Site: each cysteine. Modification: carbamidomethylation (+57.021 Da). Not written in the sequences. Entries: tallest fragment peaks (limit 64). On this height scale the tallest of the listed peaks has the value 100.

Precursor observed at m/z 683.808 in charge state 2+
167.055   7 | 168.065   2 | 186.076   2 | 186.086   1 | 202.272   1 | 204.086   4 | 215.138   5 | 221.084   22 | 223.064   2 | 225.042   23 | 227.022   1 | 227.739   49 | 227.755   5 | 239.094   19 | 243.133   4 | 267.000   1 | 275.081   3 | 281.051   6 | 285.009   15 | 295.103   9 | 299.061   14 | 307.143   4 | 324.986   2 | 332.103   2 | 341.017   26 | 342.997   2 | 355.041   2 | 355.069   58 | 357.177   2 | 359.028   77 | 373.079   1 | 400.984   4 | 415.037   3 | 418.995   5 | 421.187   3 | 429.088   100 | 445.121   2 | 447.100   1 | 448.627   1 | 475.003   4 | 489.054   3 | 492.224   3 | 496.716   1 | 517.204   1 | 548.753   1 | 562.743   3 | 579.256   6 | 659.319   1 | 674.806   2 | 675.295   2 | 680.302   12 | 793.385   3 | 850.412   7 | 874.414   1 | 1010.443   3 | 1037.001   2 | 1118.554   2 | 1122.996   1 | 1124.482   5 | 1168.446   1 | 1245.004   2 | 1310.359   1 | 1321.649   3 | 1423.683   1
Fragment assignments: 307.143: y2, 421.187: y3, 492.224: y4, 579.256: y5, 680.302: y6, 793.385: y7, 850.412: y8, 1010.443: y9, 1124.482: y10, 562.743: y10++, 243.133: b2, 357.177: b3, 517.204: b4, 496.716: y9-H2O++, 215.138: a2, 674.806: prec-H2O++, 675.295: prec-NH3++
Best hit: LENCGITSANCK (highly likely)
Modifications: only the fixed ones
Theoretical neutral mass: 1365.6017 Da
Bonds covered: 9 of 11
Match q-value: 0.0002
Neutral mass: 1365.601 Da
Stretches of unproven order: L1-E2, C11-K12

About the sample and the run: For digestion, trypsin was used. The method of fragmentation was HCD.